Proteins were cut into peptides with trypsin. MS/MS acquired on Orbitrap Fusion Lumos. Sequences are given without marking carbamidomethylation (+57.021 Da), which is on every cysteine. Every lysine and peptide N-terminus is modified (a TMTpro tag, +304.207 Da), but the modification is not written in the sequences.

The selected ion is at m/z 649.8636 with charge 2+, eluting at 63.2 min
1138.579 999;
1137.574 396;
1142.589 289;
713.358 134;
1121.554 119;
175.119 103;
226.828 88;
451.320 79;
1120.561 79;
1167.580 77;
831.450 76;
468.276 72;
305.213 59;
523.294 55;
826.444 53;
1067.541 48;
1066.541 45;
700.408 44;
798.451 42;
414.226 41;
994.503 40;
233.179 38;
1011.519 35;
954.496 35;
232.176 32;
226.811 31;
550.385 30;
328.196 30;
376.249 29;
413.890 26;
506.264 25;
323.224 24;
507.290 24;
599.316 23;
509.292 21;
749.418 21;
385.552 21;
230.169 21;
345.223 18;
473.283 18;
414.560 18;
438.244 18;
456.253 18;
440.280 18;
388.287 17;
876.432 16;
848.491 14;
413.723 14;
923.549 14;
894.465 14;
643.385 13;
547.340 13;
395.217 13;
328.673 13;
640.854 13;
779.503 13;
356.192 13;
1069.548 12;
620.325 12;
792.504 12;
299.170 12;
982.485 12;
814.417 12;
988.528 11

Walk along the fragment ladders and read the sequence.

A precursor at m/z 649.8636 with charge 2+ means a neutral mass of 1297.713 Da.

y ladder from the C-terminus, baseline water + proton = 19.018:
y1 175.119: +156.101 = R
y3 345.223: +170.104 = perhaps A + V, or G + L/I (order unknown)
y4 473.283: +128.060 = Q
y6 643.385: +170.102 = perhaps A + V, or G + L/I (order unknown)
y7 700.408: +57.023 = G
y8 831.450: +131.042 = M
Whole peptide (MH+) minus the last y ion: 467.27 = Y with the terminal +304.21

We read the b series from the N-terminus, starting from a proton (1.007):
b1 468.276: +467.269 = Y with the terminal +304.21
b2 599.316: +131.040 = M
b? 713.358: +114.042 = maybe N, or G + G
b? 826.444: +113.086 = L/I
b? 954.496: +128.052 = Q
b? 1011.519: +57.023 = G
Going from the last b ion to the whole peptide (MH+ minus water): 269.19 = perhaps L/I + R (order unknown)

Across the two ladders, b 713.358 to the complement of y 643.385: 57.02 = G
Across the two ladders, b 1011.519 to the complement of y 175.119: 113.09 = L/I

Match = YMGGLQGLR, mass (calc.) = 1297.714 Da. Note that the steps do not separate L from I.

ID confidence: near certain
What each peak is:
m/z 175.12: y1
m/z 305.21: cleaved tag
m/z 328.20: y3-NH3
m/z 345.22: y3
m/z 440.28: a1
m/z 456.25: y4-NH3
m/z 468.28: b1
m/z 473.28: y4
m/z 599.32: b2
m/z 640.85: p-H2O++
m/z 643.39: y6
m/z 700.41: y7
m/z 713.36: b4
m/z 798.45: a5
m/z 814.42: y8-NH3
m/z 826.44: b5
m/z 831.45: y8
m/z 954.50: b6
m/z 994.50: b7-NH3
m/z 1011.52: b7